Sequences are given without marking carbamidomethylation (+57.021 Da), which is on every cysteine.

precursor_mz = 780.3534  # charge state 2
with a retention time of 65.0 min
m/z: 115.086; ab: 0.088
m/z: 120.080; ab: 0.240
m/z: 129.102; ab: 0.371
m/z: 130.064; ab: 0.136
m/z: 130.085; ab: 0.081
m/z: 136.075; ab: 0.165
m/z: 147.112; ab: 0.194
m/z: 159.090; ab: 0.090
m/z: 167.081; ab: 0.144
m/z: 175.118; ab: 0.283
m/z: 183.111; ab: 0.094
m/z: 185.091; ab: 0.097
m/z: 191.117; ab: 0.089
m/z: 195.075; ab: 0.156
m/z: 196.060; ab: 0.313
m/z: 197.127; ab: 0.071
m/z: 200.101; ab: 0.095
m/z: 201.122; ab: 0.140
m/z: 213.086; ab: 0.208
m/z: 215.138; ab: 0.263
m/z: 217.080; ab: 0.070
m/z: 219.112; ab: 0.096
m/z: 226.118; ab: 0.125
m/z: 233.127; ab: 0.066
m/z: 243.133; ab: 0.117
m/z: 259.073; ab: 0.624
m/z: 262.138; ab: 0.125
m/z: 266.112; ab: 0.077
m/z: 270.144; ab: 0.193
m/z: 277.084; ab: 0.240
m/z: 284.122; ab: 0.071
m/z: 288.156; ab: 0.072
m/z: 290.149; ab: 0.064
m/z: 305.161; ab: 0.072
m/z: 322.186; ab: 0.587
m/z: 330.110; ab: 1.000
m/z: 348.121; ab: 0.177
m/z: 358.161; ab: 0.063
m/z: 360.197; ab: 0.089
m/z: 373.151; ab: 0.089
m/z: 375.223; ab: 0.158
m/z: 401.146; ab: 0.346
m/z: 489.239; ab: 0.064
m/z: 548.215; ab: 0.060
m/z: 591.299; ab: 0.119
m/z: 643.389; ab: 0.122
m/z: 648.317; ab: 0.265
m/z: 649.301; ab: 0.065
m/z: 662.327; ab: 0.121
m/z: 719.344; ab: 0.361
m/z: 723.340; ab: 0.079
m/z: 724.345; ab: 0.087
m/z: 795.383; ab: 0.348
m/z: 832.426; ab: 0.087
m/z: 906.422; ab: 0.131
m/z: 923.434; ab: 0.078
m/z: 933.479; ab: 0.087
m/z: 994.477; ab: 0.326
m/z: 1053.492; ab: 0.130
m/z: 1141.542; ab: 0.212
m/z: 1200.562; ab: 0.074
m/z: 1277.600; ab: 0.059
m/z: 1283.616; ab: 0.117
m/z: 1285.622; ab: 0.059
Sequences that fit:
  EM(ox)AAFAQFGSELDK - high, 99%
PTMs: oxidation on M2
Chemical formula: C68H102N16O24S
Precursor mass error: -3.3 ppm
Share of listed intensity explained: 58%
Bonds covered: 11 of 13
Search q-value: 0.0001
Protein match: ATP synthase subunit alpha (atpA, A0A0K2G725)
Location: 391-404
Organism: Nitrospira moscoviensis
Residues the ladder does not order: E1-M2, S10-E11
Fragment matches: 147.11 (y1); 262.14 (y2); 375.22 (y3); 591.30 (y5); 648.32 (y6); 795.38 (y7); 923.43 (y8); 994.48 (y9); 1141.54 (y10); 1283.62 (y12); 277.08 (b2); 348.12 (b3); 129.10 (y1-H2O); 130.09 (y1-NH3); 906.42 (y8-NH3); 213.09 (b2-CH4SO); 259.07 (b2-H2O); 284.12 (b3-CH4SO); 330.11 (b3-H2O); 401.15 (b4-H2O); 548.22 (b5-H2O); 191.12 (AF-CO internal); 200.10 (AQ internal); 215.14 (EL-CO internal); 217.08 (SE internal); 219.11 (AF internal); 243.13 (EL internal); 290.15 (AAF internal); 358.16 (ELD internal); 120.08 (imm F)

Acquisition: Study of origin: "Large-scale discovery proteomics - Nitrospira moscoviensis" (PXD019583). Sample organism: Nitrospira moscoviensis. Sample conditions: run type: fraction series; strain: M-1; genome: NZ_CP011801.1; material: cells; medium: NOB mineral salts medium with nitrite; setting: membrane bioreactor, steady state; extract: soluble protein fraction, high pH reversed-phase fractionated; fraction: high pH fraction 4. Digestion was done with trypsin. The mass spectrometer used for acquisition was Q Exactive.